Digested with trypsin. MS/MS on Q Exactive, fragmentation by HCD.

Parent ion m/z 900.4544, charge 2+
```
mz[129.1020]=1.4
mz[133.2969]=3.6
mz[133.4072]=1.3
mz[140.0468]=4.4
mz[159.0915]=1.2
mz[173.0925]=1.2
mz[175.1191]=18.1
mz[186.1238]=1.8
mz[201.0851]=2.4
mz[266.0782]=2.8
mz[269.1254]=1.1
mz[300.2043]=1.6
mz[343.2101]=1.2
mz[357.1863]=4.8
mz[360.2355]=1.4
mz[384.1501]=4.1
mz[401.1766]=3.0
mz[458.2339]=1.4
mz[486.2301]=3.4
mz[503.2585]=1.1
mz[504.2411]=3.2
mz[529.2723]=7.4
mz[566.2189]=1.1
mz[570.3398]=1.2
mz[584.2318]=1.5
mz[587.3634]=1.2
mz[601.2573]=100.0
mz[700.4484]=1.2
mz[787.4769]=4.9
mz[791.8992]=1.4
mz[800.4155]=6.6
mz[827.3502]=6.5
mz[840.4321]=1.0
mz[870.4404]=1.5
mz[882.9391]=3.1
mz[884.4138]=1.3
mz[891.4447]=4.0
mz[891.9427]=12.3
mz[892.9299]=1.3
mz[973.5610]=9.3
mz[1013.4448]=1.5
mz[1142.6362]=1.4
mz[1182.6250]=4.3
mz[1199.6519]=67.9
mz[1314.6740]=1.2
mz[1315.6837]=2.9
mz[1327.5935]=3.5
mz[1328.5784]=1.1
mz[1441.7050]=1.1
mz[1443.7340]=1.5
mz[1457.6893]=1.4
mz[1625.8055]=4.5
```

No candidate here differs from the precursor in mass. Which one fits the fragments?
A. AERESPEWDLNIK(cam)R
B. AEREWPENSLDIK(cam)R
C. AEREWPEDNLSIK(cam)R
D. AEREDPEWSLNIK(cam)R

Answer: D
b and y ion matches: 12 for A, 10 for B, 12 for C and 18 for D.

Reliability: strong
Marked peaks: W immonium 159.0915, a2 173.0925, y1 175.1191, b2 201.0851, y2-NH3 343.2101, b3 357.1863, y2 360.2355, internal RED 401.1766, a4 458.2339, b4 486.2301, y4-NH3 570.3398, b5-NH3 584.2318, y4 587.3634, b5 601.2573, y5 700.4484, y6 787.4769, y12-NH3++ 791.8992, y12++ 800.4155, b7 827.3502, parent-H2O++ 891.4447, parent-NH3++ 891.9427, y7 973.5610, b8 1013.4448, y9-NH3 1182.6250, y9 1199.6519, y10 1314.6740, b11 1327.5935, y11 1443.7340, b13 1625.8055